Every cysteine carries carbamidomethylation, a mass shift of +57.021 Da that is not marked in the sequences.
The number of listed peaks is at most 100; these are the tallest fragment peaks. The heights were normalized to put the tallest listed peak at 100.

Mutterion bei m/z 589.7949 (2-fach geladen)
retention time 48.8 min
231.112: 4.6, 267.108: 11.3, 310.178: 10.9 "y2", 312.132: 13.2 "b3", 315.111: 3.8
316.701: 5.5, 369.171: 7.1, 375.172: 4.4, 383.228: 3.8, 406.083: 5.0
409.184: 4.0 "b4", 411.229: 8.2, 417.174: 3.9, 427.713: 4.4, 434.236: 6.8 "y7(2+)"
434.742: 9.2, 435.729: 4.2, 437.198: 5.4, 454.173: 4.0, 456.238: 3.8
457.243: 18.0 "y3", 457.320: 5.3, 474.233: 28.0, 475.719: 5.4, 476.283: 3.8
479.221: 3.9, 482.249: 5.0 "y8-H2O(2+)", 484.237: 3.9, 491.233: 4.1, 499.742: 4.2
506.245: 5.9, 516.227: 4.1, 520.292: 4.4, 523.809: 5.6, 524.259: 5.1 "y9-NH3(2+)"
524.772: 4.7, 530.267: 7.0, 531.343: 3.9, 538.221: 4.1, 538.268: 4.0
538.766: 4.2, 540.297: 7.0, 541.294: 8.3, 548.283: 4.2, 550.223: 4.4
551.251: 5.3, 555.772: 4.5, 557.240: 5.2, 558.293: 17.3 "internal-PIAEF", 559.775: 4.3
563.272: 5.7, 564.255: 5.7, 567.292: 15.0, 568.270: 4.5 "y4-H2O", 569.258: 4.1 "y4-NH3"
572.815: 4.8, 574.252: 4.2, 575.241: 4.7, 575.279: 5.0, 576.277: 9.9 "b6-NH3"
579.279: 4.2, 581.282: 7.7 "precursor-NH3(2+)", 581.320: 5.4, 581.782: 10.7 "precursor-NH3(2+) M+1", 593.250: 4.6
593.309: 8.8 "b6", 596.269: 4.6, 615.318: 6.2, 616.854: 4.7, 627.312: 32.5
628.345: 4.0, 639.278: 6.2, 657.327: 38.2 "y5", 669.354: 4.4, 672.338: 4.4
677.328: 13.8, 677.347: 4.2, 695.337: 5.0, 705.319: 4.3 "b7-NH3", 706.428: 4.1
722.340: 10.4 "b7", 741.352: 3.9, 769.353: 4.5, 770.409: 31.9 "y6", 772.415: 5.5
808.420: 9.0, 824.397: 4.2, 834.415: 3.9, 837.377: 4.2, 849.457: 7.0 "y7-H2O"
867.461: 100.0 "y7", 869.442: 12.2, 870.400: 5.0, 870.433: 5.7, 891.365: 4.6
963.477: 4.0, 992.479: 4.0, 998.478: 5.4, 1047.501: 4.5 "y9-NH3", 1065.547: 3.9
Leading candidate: NT(-18.01)NPIAEFYK - fairly high
Formula: C55H79N13O16
Calculated monoisotopic mass: 1177.5768 Da
Mass error: -1.3 ppm
Matched intensity: 41%
Backbone bonds with an ion: 6 of 9
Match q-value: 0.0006
Residues the ladder does not order: N1-N3, Y9-K10

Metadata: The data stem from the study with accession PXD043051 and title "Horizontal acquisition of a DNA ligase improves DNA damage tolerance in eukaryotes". The origin of the sample is Adineta vaga. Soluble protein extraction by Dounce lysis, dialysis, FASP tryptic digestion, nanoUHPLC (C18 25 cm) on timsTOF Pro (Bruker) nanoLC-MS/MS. Experimental condition: material: whole animal soluble protein extract. The digest was prepared with trypsin. The mass spectrometer was timsTOF Pro.